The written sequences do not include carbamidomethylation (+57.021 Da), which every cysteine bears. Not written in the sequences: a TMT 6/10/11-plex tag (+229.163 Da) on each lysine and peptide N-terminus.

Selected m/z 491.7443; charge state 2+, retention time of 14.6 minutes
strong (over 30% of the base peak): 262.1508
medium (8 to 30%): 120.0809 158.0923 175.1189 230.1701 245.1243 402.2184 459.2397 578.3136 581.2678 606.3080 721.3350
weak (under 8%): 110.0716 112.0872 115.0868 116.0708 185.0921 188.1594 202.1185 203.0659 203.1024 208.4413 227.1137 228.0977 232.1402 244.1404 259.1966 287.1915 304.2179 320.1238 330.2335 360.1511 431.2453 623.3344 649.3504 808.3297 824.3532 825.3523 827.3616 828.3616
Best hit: GDGFDSR (near certain, 99%)
Modifications: only the fixed ones
Precursor error: +2.2 ppm
Bonds covered: 6 of 6
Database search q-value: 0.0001
Organism: Homo sapiens
Precursor neutral mass: 981.474 Da
Order not shown by the fragments: none
Ion assignments: 112.0872 imm(R-17) | 120.0809 imm(F) | 158.0923 y1-17 | 175.1189 y1 | 203.0659 internal DS | 230.1701 whole tag | 244.1404 y2-18 | 245.1243 y2-17 | 259.1966 a1 | 262.1508 y2 | 287.1915 b1 | 320.1238 internal DGF | 360.1511 y3-17 | 402.2184 b2 | 431.2453 a3 | 459.2397 b3 | 578.3136 a4 | 581.2678 y5 | 606.3080 b4 | 721.3350 b5

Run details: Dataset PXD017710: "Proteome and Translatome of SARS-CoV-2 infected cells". Sample species: Homo sapiens. Proteolytic enzyme: trypsin. Acquisition details: instrument Q Exactive HF, fragmentation HCD.